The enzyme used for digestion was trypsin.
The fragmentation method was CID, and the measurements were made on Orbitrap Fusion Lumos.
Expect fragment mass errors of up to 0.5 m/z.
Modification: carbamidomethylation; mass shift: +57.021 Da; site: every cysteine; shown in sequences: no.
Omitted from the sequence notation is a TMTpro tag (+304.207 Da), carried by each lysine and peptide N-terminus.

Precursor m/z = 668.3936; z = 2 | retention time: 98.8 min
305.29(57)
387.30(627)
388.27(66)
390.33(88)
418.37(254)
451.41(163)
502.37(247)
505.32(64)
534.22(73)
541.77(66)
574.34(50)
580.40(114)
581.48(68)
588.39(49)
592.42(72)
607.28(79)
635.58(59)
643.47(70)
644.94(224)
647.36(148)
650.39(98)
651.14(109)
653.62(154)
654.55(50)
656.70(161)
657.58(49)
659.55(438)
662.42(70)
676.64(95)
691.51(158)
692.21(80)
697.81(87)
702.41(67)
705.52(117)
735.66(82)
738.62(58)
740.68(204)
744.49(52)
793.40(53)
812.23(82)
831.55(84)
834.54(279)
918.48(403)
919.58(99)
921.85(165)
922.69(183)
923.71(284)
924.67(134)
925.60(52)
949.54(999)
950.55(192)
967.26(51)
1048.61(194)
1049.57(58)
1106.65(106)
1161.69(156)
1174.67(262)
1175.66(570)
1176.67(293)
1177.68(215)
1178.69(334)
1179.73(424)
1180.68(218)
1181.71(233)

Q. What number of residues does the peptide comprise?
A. The peptide is 9 residues long.

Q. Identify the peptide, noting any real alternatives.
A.
1) LSSLEDVLR (very high, 99%)

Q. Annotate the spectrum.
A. y3 = 387.30; y3 iso1 = 388.27; a1 = 390.33; b1 = 418.37; y4 = 502.37; b2 = 505.32; b3-H2O = 574.34; b3 = 592.42; p-H2O^2+ = 659.55; b4 = 705.52; y6 = 744.49; y7 = 831.55; b5 = 834.54; y8 = 918.48; y8 iso1 = 919.58; b6 = 949.54; b6 iso1 = 950.55; b7 = 1048.61; b7 iso1 = 1049.57; b8 = 1161.69

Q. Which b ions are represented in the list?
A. b1, b2, b3, b4, b5, b6, b7 and b8.